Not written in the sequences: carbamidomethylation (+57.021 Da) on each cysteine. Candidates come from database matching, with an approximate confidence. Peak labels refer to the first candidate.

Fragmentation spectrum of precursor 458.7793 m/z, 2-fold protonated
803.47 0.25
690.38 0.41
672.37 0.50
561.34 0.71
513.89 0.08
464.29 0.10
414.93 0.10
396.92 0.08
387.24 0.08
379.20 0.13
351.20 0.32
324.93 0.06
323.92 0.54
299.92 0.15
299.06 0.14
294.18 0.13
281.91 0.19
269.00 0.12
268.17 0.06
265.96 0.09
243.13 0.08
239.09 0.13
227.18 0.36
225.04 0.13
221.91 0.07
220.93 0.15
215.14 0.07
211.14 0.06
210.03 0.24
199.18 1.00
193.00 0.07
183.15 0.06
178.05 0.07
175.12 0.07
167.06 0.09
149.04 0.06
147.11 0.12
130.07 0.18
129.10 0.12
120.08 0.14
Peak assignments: 120.08 (immonium F), 129.10 (y1-H2O), 147.11 (y1), 183.15 (internal PL-CO), 199.18 (a2), 211.14 (internal PL), 215.14 (internal LE-CO), 227.18 (b2), 243.13 (internal LE), 268.17 (internal PLG), 294.18 (y2), 351.20 (y3), 464.29 (y4), 561.34 (y5), 672.37 (y6-H2O), 690.38 (y6), 803.47 (y7)
Assignment: LLEPLGFK (prob. 99%)
Modified residues: none; Formula: C45H73N9O11; Precursor error: +1.2 ppm; Intensity explained: 60%; Source protein: Inactive protein-arginine deiminase type-6 (PADI6, Q6TGC4); Protein's organism: Homo sapiens; Termini: one end was not made by the enzyme

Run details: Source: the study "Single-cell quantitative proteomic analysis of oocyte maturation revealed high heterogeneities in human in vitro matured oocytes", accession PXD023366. In terms of species, the sample is from Homo sapiens. Enzymatic digestion was performed using trypsin. Which instrument and fragmentation? Q Exactive HF and HCD.